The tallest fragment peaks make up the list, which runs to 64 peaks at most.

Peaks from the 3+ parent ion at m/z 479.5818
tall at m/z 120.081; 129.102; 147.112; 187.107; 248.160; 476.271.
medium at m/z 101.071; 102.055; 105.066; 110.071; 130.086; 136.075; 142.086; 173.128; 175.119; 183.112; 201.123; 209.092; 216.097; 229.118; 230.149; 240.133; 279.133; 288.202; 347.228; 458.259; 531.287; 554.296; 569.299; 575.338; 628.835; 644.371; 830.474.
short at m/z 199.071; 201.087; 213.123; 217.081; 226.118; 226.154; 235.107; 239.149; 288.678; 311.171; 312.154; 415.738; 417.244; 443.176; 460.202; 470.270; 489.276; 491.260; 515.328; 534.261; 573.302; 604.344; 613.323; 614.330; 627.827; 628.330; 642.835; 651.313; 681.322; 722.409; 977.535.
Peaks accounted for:
175.119  y1 +R
288.202  y2 +L
417.244  y3 +E
531.287  y4 +N
644.371  y5 +L
830.474  y6 +K[+58.0055]
415.738  y6 2+
977.535  y7 +F
489.276  y7 2+
460.202  b4
226.118  b2-H2O
443.176  b4-NH3
102.055  E immonium
120.081  F immonium
Peptide call: KDTDFK[+58.0055]LNELR 75%
Observed mass: 1435.724 Da

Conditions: The study's record names Homo sapiens and Mycobacterium tuberculosis H37Rv. Conditions of this sample: material: exhaled breath condensate; extract: total protein, trypsin digest. Proteins were cut into peptides with trypsin. Mass spectrometer: Q Exactive HF-X.